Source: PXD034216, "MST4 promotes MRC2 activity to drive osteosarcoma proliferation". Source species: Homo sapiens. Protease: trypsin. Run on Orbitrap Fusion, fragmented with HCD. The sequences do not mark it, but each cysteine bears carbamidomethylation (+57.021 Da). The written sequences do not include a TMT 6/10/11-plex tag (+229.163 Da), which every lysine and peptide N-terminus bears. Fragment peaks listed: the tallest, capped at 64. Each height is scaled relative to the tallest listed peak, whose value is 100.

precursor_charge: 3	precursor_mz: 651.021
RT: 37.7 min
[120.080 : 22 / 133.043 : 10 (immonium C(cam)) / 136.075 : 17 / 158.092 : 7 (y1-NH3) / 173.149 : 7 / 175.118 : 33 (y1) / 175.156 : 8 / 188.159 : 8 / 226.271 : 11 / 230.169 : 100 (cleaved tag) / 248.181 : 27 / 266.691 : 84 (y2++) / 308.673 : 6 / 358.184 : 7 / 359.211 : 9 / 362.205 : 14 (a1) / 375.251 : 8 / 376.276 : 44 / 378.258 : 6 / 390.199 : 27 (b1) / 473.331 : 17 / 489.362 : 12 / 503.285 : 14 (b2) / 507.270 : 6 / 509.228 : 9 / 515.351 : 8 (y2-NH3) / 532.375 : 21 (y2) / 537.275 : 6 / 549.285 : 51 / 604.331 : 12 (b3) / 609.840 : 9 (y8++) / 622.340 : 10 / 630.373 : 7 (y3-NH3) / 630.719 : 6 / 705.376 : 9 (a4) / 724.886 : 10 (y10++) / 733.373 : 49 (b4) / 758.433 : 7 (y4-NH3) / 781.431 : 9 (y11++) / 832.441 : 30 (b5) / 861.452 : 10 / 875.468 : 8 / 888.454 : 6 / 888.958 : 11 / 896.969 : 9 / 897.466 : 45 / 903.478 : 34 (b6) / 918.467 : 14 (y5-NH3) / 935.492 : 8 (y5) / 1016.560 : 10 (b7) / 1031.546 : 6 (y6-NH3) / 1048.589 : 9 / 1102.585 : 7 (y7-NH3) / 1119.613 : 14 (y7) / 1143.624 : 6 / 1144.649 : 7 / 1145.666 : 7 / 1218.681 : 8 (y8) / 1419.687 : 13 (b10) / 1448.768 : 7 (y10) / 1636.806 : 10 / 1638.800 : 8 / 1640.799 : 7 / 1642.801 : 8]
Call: CLTEVALCQDKR
Estimated confidence: 0.99
Also possible: n/a
PTMs: only the fixed ones | Chemical formula: C76[13C]8H145N21[15N]2O25S2 | Calculated monoisotopic mass: 1950.0432 Da | Bonds covered: 9 of 11 | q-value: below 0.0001 | Species: Homo sapiens | Measured neutral mass: 1950.041 Da